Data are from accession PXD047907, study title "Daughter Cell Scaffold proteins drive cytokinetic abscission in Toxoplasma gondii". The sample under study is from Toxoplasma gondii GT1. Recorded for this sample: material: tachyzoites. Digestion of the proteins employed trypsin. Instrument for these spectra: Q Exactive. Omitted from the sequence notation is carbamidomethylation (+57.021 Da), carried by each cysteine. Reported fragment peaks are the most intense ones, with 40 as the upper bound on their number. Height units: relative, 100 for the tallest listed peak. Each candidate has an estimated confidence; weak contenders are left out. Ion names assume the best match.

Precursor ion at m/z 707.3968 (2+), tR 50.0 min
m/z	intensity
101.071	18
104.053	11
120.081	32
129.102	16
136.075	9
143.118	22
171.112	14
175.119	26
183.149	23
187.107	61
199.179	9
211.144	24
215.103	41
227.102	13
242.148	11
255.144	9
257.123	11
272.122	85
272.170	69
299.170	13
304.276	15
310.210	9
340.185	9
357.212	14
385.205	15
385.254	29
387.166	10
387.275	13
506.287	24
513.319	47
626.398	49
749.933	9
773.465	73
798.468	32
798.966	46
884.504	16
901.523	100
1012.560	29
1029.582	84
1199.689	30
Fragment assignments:
| m/z | ion |
|---|---|
| 175.119 | y1 |
| 272.170 | y2 |
| 385.254 | y3 |
| 513.319 | y4 |
| 626.398 | y5 |
| 773.465 | y6 |
| 901.523 | y7 |
| 1029.582 | y8 |
| 1199.689 | y10 |
| 215.103 | b2 |
| 272.122 | b3 |
| 385.205 | b4 |
| 255.144 | y2-17 |
| 884.504 | y7-17 |
| 1012.560 | y8-17 |
| 187.107 | a2 |
| 357.212 | a4 |
| 143.118 | int(GL-28) |
| 171.112 | int(GL) |
| 183.149 | int(LP-28) |
| 211.144 | int(LP) |
| 242.148 | int(LQ) |
| 257.123 | int(QQ) |
| 299.170 | int(GLQ) |
| 101.071 | imm(Q) |
| 120.081 | imm(F) |
Assignment: DVGLQQFIQLPR
Certainty: very high, 99%
Calculated monoisotopic mass: 1412.7776 Da | Matched intensity: 81% | Species: Toxoplasma gondii